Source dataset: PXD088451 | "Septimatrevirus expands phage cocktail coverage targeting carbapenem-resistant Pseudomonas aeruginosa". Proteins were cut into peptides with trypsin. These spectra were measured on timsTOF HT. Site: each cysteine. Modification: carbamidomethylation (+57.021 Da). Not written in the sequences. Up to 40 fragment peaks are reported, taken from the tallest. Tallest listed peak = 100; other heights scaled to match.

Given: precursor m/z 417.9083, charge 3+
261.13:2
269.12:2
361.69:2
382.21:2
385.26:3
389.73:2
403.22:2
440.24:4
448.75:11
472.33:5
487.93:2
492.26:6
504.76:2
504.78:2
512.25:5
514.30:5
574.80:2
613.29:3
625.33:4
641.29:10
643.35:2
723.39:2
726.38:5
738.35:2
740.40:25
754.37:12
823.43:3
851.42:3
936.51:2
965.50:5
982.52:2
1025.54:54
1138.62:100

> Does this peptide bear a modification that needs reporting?
No, there is none to report.

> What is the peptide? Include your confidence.
#1 LLERPEEPIR | firm

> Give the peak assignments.
361.69 → y(6)-H2O++
385.26 → y(3)
440.24 → y(7)-NH3++
448.75 → y(7)++
504.76 → y(8)-NH3++
512.25 → internal ERPE
514.30 → y(4)
625.33 → y(5)-H2O
643.35 → y(5)
740.40 → y(6)
1025.54 → y(8)
1138.62 → y(9)

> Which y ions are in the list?
y3, y4, y5, y6, y7, y8 and y9.

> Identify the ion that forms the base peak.
Ion y(9) is the peak at m/z 1138.62: the last 9 residues (LERPEEPIR), charge 1+.